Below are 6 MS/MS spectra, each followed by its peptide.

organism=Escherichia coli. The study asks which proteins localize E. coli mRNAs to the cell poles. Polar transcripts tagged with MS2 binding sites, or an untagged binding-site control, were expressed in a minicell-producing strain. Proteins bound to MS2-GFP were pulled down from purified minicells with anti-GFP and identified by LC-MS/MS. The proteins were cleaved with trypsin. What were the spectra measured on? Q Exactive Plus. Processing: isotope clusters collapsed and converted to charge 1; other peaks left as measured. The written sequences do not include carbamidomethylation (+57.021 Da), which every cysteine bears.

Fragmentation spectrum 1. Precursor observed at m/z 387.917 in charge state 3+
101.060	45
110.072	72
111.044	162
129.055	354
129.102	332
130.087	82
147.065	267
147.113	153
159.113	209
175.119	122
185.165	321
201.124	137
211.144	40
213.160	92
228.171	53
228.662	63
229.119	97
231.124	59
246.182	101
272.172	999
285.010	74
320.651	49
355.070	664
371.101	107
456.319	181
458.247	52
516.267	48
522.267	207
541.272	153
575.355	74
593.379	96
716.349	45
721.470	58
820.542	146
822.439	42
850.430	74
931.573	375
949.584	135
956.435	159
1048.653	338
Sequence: IVEVKHPLVK - 99%
Modified residues: none; Calculated mass: 1160.7281 Da; Observed mass: 1160.729 Da; Stretches of unproven order: P7-L8
Ion assignments:
101.060	45	unassigned
110.072	72	imm H
111.044	162	unassigned
129.055	354	unassigned
129.102	332	y1-H2O
130.087	82	y1-NH3
147.065	267	unassigned
147.113	153	y1
159.113	209	unassigned
175.119	122	unassigned
185.165	321	a2
201.124	137	unassigned
211.144	40	unassigned
213.160	92	b2
228.171	53	y2-H2O
228.662	63	y4²⁺
229.119	97	unassigned
231.124	59	unassigned
246.182	101	y2
272.172	999	unassigned
285.010	74	unassigned
320.651	49	unassigned
355.070	664	unassigned
371.101	107	unassigned
456.319	181	y4
458.247	52	unassigned
516.267	48	unassigned
522.267	207	unassigned
541.272	153	unassigned
575.355	74	unassigned
593.379	96	y5
716.349	45	unassigned
721.470	58	y6
820.542	146	y7
822.439	42	unassigned
850.430	74	unassigned
931.573	375	y8-H2O
949.584	135	y8
956.435	159	unassigned
1048.653	338	y9

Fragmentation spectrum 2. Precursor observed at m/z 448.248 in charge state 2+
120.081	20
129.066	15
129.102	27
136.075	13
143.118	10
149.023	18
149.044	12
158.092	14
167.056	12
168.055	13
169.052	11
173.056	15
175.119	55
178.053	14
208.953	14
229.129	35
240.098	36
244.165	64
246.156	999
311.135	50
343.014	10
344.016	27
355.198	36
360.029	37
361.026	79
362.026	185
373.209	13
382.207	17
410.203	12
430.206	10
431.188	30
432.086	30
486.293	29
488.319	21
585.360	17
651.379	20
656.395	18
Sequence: [-17.0265]-QQAVIEPK - 90%
Modified residues: cyclisation to pyroglutamate on the N-terminus; Calculated mass: 894.4811 Da; Observed mass: 894.481 Da; Stretches of unproven order: Q1-Q2, P7-K8
Ion assignments:
120.081	20	unassigned
129.066	15	unassigned
129.102	27	y1-H2O
136.075	13	unassigned
143.118	10	unassigned
149.023	18	unassigned
149.044	12	unassigned
158.092	14	unassigned
167.056	12	unassigned
168.055	13	unassigned
169.052	11	unassigned
173.056	15	unassigned
175.119	55	unassigned
178.053	14	unassigned
208.953	14	unassigned
229.129	35	unassigned
240.098	36	b2
244.165	64	y2
246.156	999	unassigned
311.135	50	b3
343.014	10	unassigned
344.016	27	unassigned
355.198	36	y3-H2O
360.029	37	unassigned
361.026	79	unassigned
362.026	185	unassigned
373.209	13	y3
382.207	17	a4
410.203	12	b4
430.206	10	unassigned
431.188	30	unassigned
432.086	30	unassigned
486.293	29	y4
488.319	21	unassigned
585.360	17	y5
651.379	20	unassigned
656.395	18	y6

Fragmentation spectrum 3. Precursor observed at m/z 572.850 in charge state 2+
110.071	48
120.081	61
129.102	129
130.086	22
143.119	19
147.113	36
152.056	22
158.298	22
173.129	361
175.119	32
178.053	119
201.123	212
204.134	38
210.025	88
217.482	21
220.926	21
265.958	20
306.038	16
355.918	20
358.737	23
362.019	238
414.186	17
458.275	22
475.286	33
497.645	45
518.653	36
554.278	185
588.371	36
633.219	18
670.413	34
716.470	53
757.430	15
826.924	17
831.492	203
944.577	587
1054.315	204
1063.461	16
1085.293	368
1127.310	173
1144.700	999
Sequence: SIIDKLSLAGK - 99%
Modified residues: none; Calculated mass: 1143.6863 Da; Observed mass: 1143.685 Da; Stretches of unproven order: S1-I2, S7-A9
Ion assignments:
110.071	48	unassigned
120.081	61	unassigned
129.102	129	y1-H2O
130.086	22	y1-NH3
143.119	19	unassigned
147.113	36	y1
152.056	22	unassigned
158.298	22	unassigned
173.129	361	a2
175.119	32	unassigned
178.053	119	unassigned
201.123	212	b2
204.134	38	y2
210.025	88	unassigned
217.482	21	unassigned
220.926	21	unassigned
265.958	20	unassigned
306.038	16	unassigned
355.918	20	unassigned
358.737	23	y7²⁺
362.019	238	unassigned
414.186	17	unassigned
458.275	22	unassigned
475.286	33	y5
497.645	45	unassigned
518.653	36	unassigned
554.278	185	unassigned
588.371	36	y6
633.219	18	unassigned
670.413	34	b6
716.470	53	y7
757.430	15	unassigned
826.924	17	unassigned
831.492	203	y8
944.577	587	y9
1054.315	204	unassigned
1063.461	16	unassigned
1085.293	368	unassigned
1127.310	173	unassigned
1144.700	999	p

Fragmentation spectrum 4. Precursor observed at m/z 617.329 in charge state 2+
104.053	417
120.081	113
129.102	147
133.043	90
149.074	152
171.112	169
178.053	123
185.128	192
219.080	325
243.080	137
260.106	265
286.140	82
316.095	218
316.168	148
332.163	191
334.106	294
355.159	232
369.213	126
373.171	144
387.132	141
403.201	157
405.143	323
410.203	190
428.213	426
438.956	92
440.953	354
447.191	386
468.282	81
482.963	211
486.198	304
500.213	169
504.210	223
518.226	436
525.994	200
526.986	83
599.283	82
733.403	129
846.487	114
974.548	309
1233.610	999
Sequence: MQQLDSIISAK - 90%
Modified residues: none; Calculated mass: 1232.6435 Da; Observed mass: 1232.643 Da; Stretches of unproven order: M1-Q2, D5-K11
Ion assignments:
104.053	417	imm M
120.081	113	unassigned
129.102	147	y1-H2O
133.043	90	unassigned
149.074	152	unassigned
171.112	169	unassigned
178.053	123	unassigned
185.128	192	unassigned
219.080	325	unassigned
243.080	137	b2-NH3
260.106	265	b2
286.140	82	unassigned
316.095	218	unassigned
316.168	148	unassigned
332.163	191	unassigned
334.106	294	unassigned
355.159	232	unassigned
369.213	126	unassigned
373.171	144	unassigned
387.132	141	unassigned
403.201	157	unassigned
405.143	323	unassigned
410.203	190	unassigned
428.213	426	unassigned
438.956	92	unassigned
440.953	354	unassigned
447.191	386	unassigned
468.282	81	unassigned
482.963	211	unassigned
486.198	304	unassigned
500.213	169	unassigned
504.210	223	unassigned
518.226	436	unassigned
525.994	200	unassigned
526.986	83	unassigned
599.283	82	unassigned
733.403	129	y7
846.487	114	y8
974.548	309	y9
1233.610	999	unassigned

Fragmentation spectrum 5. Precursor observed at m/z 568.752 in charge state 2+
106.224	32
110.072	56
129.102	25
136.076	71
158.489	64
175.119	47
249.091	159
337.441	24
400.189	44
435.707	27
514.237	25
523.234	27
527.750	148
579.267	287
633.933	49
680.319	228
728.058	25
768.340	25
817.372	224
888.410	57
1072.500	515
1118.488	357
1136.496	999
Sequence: M[+15.9949]TAHTPCFR - 99%
Modified residues: oxidation on M1; Calculated mass: 1135.4903 Da; Observed mass: 1135.489 Da; Stretches of unproven order: M1-T2, P6-F8
Ion assignments:
106.224	32	unassigned
110.072	56	imm H
129.102	25	unassigned
136.076	71	unassigned
158.489	64	unassigned
175.119	47	y1
249.091	159	b2
337.441	24	unassigned
400.189	44	y6-H2O²⁺
435.707	27	y7-H2O²⁺
514.237	25	unassigned
523.234	27	unassigned
527.750	148	unassigned
579.267	287	y4
633.933	49	unassigned
680.319	228	y5
728.058	25	unassigned
768.340	25	unassigned
817.372	224	y6
888.410	57	y7
1072.500	515	unassigned
1118.488	357	unassigned
1136.496	999	p

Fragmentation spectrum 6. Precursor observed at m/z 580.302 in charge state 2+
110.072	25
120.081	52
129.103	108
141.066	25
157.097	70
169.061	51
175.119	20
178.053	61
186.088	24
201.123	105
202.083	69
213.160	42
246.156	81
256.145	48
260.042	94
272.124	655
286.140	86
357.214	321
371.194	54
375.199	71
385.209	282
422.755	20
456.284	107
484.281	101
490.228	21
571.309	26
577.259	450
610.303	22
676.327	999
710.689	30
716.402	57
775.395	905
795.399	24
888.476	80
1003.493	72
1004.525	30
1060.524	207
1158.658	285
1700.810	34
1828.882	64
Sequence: VGDIVVSDEAR - 99%
Modified residues: none; Calculated mass: 1158.5881 Da; Observed mass: 1158.589 Da; Stretches of unproven order: none
Ion assignments:
110.072	25	unassigned
120.081	52	unassigned
129.103	108	a2
141.066	25	unassigned
157.097	70	b2
169.061	51	unassigned
175.119	20	y1
178.053	61	unassigned
186.088	24	unassigned
201.123	105	unassigned
202.083	69	unassigned
213.160	42	int(IV)
246.156	81	y2
256.145	48	unassigned
260.042	94	unassigned
272.124	655	b3
286.140	86	int(GDI)
357.214	321	a4
371.194	54	unassigned
375.199	71	y3
385.209	282	b4
422.755	20	unassigned
456.284	107	a5
484.281	101	b5
490.228	21	y4
571.309	26	unassigned
577.259	450	y5
610.303	22	unassigned
676.327	999	y6
710.689	30	unassigned
716.402	57	unassigned
775.395	905	y7
795.399	24	unassigned
888.476	80	y8
1003.493	72	unassigned
1004.525	30	unassigned
1060.524	207	y10
1158.658	285	unassigned
1700.810	34	unassigned
1828.882	64	unassigned